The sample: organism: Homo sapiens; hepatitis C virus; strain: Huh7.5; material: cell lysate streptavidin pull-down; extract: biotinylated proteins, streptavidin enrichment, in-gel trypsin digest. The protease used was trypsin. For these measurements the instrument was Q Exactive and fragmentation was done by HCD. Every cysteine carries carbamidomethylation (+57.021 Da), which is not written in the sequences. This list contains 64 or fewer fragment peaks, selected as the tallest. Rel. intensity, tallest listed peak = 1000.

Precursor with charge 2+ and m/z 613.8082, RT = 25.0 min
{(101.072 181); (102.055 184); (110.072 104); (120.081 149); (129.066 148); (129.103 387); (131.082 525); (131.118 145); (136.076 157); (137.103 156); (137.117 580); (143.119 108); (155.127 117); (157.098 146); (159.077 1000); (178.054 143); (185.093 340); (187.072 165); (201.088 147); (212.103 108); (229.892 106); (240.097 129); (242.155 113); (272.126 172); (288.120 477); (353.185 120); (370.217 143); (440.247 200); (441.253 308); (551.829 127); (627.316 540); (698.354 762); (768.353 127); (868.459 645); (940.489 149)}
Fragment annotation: 155.127 y1; 242.155 y2; 370.217 y3; 441.253 y4; 627.316 y6; 698.354 y7; 868.459 y9; 159.077 b2; 288.120 b3; 137.117 y1-18; 768.353 b9-18; 131.082 a2; 129.066 int. AG; 187.072 int. GE; 201.088 int. AE; 272.126 int. AEA; 101.072 imm. Q; 102.055 imm. E
Putative peptide: SAEAGIAGEAQSK[+8.0142]
Est. probability: 99%
Other contenders: none
Modified residues: a heavy SILAC label on K13 | Molecular formula: C43[13C]6H83N13[15N]2O21 | Theoretical neutral mass: 1225.6030 Da | Matched intensity: 70% | Bonds covered: 9 of 12 | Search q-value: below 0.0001 | Order not shown by the fragments: S1-A2, G5-I6, G8-E9